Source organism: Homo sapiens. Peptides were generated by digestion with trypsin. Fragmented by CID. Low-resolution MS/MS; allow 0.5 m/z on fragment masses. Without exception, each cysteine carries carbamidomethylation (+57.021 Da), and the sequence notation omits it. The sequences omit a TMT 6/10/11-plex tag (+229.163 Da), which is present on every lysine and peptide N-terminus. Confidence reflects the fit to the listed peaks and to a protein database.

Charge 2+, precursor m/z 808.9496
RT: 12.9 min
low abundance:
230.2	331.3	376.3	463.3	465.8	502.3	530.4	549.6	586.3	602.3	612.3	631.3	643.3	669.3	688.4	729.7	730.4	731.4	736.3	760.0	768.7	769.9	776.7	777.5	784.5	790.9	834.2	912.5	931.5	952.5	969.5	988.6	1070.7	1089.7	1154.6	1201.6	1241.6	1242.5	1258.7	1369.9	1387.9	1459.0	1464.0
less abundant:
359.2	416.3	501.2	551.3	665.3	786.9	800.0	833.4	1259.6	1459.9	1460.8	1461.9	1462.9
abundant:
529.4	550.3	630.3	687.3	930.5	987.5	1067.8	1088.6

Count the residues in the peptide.
Residue count: 12.

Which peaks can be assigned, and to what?
550.3: y3
1088.6: y9
930.5: y7
987.5: y8
687.3: b5
529.4: b3
630.3: b4
800.0: p-H2O(2+)
501.2: a3
416.3: b2
359.2: b1
665.3: y4
551.3: y3 isotope
833.4: y6
988.6: y8 isotope
376.3: y1
1258.7: y11
931.5: y7 isotope
1089.7: y9 isotope
784.5: b6
669.3: b5-H2O
952.5: b8
688.4: b5 isotope
463.3: y2
631.3: b4 isotope
465.8: y7(2+)
331.3: a1
612.3: b4-H2O
736.3: y5
1154.6: b10
1201.6: y10
530.4: b3 isotope
834.2: y6 isotope
912.5: y7-H2O
969.5: y8-H2O
1070.7: y9-H2O

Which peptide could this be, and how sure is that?
EGITGPPADSSK
Match probability: 0.90
Lower-ranked matches: WLGTPIEEMRR (0.05)
The fragments do not clearly separate these candidates.

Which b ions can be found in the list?
b1, b2, b3, b4, b5, b6, b8 and b10.

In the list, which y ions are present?
y1, y2, y3, y4, y5, y6, y7, y8, y9, y10 and y11.

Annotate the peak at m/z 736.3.
Identity of m/z 736.3: y5 - the last 5 residues (ADSSK), charge 1+.